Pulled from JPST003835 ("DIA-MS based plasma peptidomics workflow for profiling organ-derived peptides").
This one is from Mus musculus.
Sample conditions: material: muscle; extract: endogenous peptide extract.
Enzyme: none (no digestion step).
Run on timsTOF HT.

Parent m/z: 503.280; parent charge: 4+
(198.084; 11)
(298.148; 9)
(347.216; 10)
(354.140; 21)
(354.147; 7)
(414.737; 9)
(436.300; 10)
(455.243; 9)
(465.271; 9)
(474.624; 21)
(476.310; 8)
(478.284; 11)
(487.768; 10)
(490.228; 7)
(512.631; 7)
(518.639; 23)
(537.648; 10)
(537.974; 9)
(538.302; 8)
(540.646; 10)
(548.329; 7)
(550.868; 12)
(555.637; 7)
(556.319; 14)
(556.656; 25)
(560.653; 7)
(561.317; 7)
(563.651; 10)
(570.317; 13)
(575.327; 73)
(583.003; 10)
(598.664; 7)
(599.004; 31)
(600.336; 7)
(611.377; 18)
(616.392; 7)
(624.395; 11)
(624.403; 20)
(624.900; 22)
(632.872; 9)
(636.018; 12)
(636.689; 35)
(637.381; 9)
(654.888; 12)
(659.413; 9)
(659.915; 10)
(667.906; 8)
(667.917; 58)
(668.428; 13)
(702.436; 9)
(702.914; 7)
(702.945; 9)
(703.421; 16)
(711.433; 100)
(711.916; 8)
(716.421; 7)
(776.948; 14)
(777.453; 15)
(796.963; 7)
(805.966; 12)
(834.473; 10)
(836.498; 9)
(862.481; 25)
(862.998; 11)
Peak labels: y7^2+ at 436.300 | y9^2+ +KT at 550.868 | y10^2+ +F at 624.403 | y11^2+ +S at 667.917 | y12^2+ +S at 711.433 | y12^3+ at 474.624 | y13^2+ +M at 776.948 | y15^3+ +GG at 556.319 | y16^2+ +G at 862.481 | y16^3+ at 575.327 | y17^3+ +A at 599.004 | y12-NH3^2+ at 702.914 | b2-H2O at 198.084 | y15^3+ isotope at 556.656 | y10^2+ isotope at 624.900 | y13^2+ isotope at 777.453
Peptide candidates:
* SQAGGGMSSFKTRVKSRIL (0.99)
Mods: none | Elemental formula: C85H148N28O26S | Calculated monoisotopic mass: 2009.0840 Da | Bonds covered: 9 of 18 | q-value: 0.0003 | Source protein: Seminal vesicle secretory protein 5 (Svs5, P30933) | Protein positions: 103-121 | Measured neutral mass: 2009.091 Da